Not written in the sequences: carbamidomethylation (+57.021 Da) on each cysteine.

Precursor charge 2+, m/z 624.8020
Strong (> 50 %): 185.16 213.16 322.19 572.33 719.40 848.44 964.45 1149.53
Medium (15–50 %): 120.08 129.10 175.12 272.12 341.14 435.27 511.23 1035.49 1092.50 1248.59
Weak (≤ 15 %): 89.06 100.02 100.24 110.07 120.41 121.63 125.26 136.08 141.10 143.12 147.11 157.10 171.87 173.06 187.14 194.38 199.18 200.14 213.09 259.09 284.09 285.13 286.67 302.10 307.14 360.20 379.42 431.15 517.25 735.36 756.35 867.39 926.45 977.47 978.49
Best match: VGDEEFHLFR
Reliability: 0.99
Alternatives: none in contention
PTMs: none
Molecular formula: C57H81N15O17
Monoisotopic mass: 1247.5935 Da
Mass error: -3.2 ppm
Bond coverage: 9 of 9
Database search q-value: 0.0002
From protein: 10 kDa heat shock protein (BJF96_g10250, A0A2J8FH38)
Location: 85-94
Organism: Verticillium dahliae
Order taken from the database: none
Ions assigned: 110.07 = H immonium | 120.08 = F immonium | 129.10 = a2+ | 157.10 = b2+ | 173.06 = int. GD | 175.12 = y1+ | 259.09 = int. EE | 272.12 = b3+ | 284.09 = int. GDE-H2O | 285.13 = int. FH | 302.10 = int. GDE | 322.19 = y2+ | 360.20 = y5++ | 435.27 = y3+ | 572.33 = y4+ | 719.40 = y5+ | 848.44 = y6+ | 977.47 = y7+ | 1092.50 = y8+ | 1149.53 = y9+ | 1248.59 = precursor+

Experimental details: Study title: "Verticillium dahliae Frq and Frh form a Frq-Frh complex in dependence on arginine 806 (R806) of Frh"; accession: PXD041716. Derived from Verticillium dahliae JR2. Recorded for this sample: strain: JR2; material: mycelium; medium: simulated xylem medium; time: 2 days; extract: GFP pull-down eluate. The peptides come from proteins digested with trypsin. Spectra were acquired on Q Exactive HF. Note that fragments of known charge are reported as if singly charged.